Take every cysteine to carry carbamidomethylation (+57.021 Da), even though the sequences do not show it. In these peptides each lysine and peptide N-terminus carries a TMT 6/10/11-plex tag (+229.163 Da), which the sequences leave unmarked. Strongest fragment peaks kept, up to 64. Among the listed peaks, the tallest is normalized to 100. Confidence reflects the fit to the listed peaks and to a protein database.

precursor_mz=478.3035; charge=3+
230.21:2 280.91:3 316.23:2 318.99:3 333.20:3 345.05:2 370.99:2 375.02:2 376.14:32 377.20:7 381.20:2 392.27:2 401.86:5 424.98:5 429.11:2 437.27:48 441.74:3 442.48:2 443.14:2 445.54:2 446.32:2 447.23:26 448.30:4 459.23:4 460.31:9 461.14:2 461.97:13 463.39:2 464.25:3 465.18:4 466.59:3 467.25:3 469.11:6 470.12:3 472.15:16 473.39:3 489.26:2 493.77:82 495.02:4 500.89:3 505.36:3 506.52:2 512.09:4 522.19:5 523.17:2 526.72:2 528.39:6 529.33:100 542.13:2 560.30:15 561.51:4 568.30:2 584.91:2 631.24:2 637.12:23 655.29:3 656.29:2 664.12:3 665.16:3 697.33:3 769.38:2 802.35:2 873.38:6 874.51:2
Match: SPQLFALAK (0.99)
Monoisotopic mass: 1431.8855 Da
Mass error: +2.2 ppm
Explained intensity: 66%
Cleavages seen: 6 of 8
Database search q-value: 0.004
From protein: Tetratricopeptide repeat protein 27 (Ttc27, Q8CD92)
Location: 204-212
Species: Mus musculus
Residues whose order the peaks leave open: S1-Q3
Ion assignments: y(1) = 376.14 | y(1) 13C = 377.20 | b(6)++ = 437.27 | y(2) = 447.23 | y(2) 13C = 448.30 | parent-H2O+++ = 472.15 | b(7)++ = 493.77 | b(8)++ = 529.33 | b(3) = 542.13 | y(3) = 560.30 | y(4) = 631.24 | b(4) = 655.29 | b(4) 13C = 656.29 | b(5) = 802.35 | b(6) = 873.38 | b(6) 13C = 874.51

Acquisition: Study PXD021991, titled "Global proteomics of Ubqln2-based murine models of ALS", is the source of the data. The study covers Homo sapiens and Mus musculus. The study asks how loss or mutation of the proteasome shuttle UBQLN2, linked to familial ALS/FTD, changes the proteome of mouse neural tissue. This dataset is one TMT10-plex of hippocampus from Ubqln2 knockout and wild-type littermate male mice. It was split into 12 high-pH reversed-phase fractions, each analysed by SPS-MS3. Conditions of this sample: material: hippocampus; tmt channels: Ubqln2 knockout and wild type littermates mixed; method: TMT10-plex SPS-MS3, Orbitrap Fusion; fraction: 9. The protease here was trypsin. Fragment ions were generated by CID. Fragment masses are of low resolution, good to about 0.5 m/z.